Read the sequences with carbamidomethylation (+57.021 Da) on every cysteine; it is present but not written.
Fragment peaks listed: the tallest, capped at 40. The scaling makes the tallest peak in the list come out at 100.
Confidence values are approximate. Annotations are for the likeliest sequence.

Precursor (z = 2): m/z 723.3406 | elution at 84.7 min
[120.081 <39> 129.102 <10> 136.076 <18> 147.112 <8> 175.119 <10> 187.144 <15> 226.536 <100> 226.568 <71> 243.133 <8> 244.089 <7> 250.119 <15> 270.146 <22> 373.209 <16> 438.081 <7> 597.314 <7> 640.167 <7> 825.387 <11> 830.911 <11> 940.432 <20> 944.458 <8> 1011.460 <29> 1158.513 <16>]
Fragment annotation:
imm. F 120.081
y9 1011.460
b3-H2O 270.146
y8 940.432
y10 1158.513
y7 825.387
y1 175.119
Match: SSLFADDFASVMR
Confidence: 0.90
Alternative assignments: -
Formula: C63H96N16O21S
Mass error: +0.7 ppm
Intensity explained: 32%
Order not fixed by the main ion series: S1-L3, D7-M12

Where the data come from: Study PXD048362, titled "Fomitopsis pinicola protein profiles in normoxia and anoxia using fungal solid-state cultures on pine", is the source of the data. The material is from Fomitopsis pinicola. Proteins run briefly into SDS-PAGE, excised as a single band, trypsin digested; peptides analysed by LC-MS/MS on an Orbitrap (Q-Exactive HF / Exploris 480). Digestion of the proteins employed trypsin. Measurements were performed with Orbitrap Exploris 480 as the instrument.